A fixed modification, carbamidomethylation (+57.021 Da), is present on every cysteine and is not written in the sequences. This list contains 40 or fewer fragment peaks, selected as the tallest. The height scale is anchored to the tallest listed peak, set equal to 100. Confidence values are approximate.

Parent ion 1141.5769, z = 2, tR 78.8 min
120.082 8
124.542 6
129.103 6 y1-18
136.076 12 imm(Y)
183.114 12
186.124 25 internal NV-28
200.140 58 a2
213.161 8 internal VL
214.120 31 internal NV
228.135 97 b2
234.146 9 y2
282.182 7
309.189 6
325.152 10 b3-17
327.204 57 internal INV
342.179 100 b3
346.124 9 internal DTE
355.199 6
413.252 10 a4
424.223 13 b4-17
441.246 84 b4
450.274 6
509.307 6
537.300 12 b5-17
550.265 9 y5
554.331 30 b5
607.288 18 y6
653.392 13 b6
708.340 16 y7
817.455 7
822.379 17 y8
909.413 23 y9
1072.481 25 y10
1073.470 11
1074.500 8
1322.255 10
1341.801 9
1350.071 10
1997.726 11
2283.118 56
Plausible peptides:
1. NINVLVLDTEVYSNTGGQMSK (confidence 99%)
Modifications: none; Molecular formula: C97H160N26O35S; Bond coverage: 12 of 20; Protein match: Pyruvate:ferredoxin (Flavodoxin) oxidoreductase (HMPREF9195_00206, A0AA87NRN2); Location: 998-1018; Order not fixed by the main ion series: N1-I2, L7-V11, G17-M19, S20-K21

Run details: Sample details: organism: Treponema sp. T19; material: cell pellet. The enzyme used for digestion was trypsin. Spectra from Q Exactive.